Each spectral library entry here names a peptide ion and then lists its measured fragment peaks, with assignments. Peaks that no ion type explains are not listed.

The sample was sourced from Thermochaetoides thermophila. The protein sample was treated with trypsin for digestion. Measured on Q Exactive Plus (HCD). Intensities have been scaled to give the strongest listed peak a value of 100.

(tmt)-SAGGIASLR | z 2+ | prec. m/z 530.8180
158.092 <20> [y1-NH3]
175.119 <93> [y1]
230.170 <100> [tag ion]
271.176 <19> [y2-NH3]
317.201 <18> [b1]
358.207 <14> [y3-NH3]
502.282 <31> [b4]
521.814 <41> [precursor-H2O²⁺]
522.309 <44> [precursor-NH3²⁺]
587.370 <16> [a5]
615.365 <60> [b5]
673.399 <21> [y7]
686.403 <59> [b6]
744.436 <34> [y8]
755.423 <24> [b7-H2O]
773.435 <83> [b7]
886.522 <19> [b8]
Probability correct: 99%

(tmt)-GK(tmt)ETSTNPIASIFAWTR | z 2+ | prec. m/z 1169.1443
120.080 <11> [immonium F]
175.119 <30> [y1]
230.170 <70> [tag ion]
644.448 <19> [b2]
680.349 <16> [y5]
693.899 <18> [b9²⁺]
729.426 <21> [b10²⁺]
745.497 <12> [a3]
763.934 <29> [b11-H2O²⁺]
772.933 <31> [b11²⁺]
773.505 <22> [b3]
820.471 <20> [b12-H2O²⁺]
829.480 <13> [b12²⁺]
880.465 <17> [y7]
903.014 <23> [b13²⁺]
938.533 <17> [b14²⁺]
951.509 <19> [y8]
961.570 <12> [b5]
1062.609 <12> [b6]
1082.082 <13> [b16²⁺]
1160.146 <58> [precursor-H2O²⁺]
1160.644 <100> [precursor-NH3²⁺]
1176.662 <56> [b7]
1275.686 <18> [y11]
1386.790 <15> [b9]
1457.831 <12> [b10]
1463.755 <13> [y13]
1564.804 <21> [y14]
Probability correct: 98%